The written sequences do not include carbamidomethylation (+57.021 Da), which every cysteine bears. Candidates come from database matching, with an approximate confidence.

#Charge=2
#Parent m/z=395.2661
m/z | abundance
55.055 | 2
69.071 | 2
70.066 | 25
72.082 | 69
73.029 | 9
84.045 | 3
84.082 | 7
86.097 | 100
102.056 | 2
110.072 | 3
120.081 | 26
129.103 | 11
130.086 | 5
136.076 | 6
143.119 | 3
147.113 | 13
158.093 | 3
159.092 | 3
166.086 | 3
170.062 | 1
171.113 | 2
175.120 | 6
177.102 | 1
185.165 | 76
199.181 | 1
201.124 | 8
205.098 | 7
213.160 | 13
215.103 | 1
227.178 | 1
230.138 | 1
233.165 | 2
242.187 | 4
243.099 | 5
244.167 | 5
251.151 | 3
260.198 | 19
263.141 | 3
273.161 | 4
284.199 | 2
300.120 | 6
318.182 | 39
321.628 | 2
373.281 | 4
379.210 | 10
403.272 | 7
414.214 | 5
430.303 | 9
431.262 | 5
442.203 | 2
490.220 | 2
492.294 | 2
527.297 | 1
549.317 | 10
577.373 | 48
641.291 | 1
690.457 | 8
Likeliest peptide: VIFGLLK [very high]
Modifications: none
Chemical formula: C40H68N8O8
Calculated mass: 788.5160 Da
Precursor error: +2.1 ppm
Explained intensity: 75%
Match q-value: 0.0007
Order taken from the database: none
Ions assigned:
72.082	immonium V
84.082	immonium K-NH3
86.097	immonium L/I
120.081	immonium F
129.103	y1-H2O
130.086	y1-NH3
143.119	internal GL-CO
147.113	y1
171.113	internal GL
177.102	internal FG-CO
185.165	a2
199.181	internal LL-CO
205.098	internal FG
213.160	b2
227.178	internal LL
242.187	y2-H2O
260.198	y2
284.199	internal GLL
318.182	internal IFG
373.281	y3
430.303	y4
577.373	y5
690.457	y6

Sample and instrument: Sample organism: Sordaria macrospora. Sample conditions: material: mycelium; medium: Sordaria Westergaard's medium with 50 nM biotin and 40 mg/L arginine; time: 4 days growth; treatment: biotin boost 10 µM, 30 min; extract: biotin affinity purification (Strep-Tactin). Digest: trypsin. The instrument was Q Exactive HF. Processing: isotope clusters collapsed and converted to charge 1; other peaks left as measured.